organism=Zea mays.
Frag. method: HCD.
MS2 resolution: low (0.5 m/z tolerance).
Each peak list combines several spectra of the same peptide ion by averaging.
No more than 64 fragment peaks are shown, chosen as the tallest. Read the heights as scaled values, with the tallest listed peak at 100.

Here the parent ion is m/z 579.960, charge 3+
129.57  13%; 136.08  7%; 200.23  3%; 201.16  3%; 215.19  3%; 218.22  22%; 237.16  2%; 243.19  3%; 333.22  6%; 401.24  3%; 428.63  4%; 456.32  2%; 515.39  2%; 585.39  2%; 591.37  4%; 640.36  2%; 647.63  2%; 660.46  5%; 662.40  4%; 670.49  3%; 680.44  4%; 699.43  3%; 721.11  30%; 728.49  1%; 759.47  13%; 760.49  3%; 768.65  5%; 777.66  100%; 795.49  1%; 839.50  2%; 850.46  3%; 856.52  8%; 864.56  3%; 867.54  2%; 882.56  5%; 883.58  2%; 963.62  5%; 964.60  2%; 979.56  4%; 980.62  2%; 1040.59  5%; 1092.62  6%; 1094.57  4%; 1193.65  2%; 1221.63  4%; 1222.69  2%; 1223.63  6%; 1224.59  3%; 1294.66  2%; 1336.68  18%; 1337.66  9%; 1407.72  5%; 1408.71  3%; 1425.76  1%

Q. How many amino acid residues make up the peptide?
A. A total of 16 residues.

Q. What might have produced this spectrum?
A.
1) AILEDRPSPPAEEDAK | very high, 99%

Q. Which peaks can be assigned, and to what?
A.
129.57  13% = ?; 136.08  7% = ?; 200.23  3% = y2-H2O; 201.16  3% = y2-NH3; 215.19  3% = ?; 218.22  22% = y2; 237.16  2% = ?; 243.19  3% = ?; 333.22  6% = y3; 401.24  3% = ?; 428.63  4% = ?; 456.32  2% = ?; 515.39  2% = ?; 585.39  2% = ?; 591.37  4% = y5; 640.36  2% = ?; 647.63  2% = ?; 660.46  5% = ?; 662.40  4% = y6; 670.49  3% = a6; 680.44  4% = b6-H2O; 699.43  3% = ?; 721.11  30% = y13²⁺; 728.49  1% = ?; 759.47  13% = y7; 760.49  3% = y7 isotope; 768.65  5% = y14-H2O²⁺; 777.66  100% = y14²⁺; 795.49  1% = b7; 839.50  2% = y8-NH3; 850.46  3% = ?; 856.52  8% = y8; 864.56  3% = b8-H2O; 867.54  2% = ?; 882.56  5% = b8; 883.58  2% = b8 isotope; 963.62  5% = ?; 964.60  2% = ?; 979.56  4% = b9; 980.62  2% = b9 isotope; 1040.59  5% = y10; 1092.62  6% = ?; 1094.57  4% = ?; 1193.65  2% = ?; 1221.63  4% = ?; 1222.69  2% = ?; 1223.63  6% = ?; 1224.59  3% = ?; 1294.66  2% = ?; 1336.68  18% = ?; 1337.66  9% = ?; 1407.72  5% = ?; 1408.71  3% = ?; 1425.76  1% = ?

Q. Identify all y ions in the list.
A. y2, y3, y5, y6, y7, y8, y10, y13 and y14.

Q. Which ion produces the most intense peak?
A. m/z 777.66 is identified as y14²⁺, representing the last 14 residues (LEDRPSPPAEEDAK), charge 2+.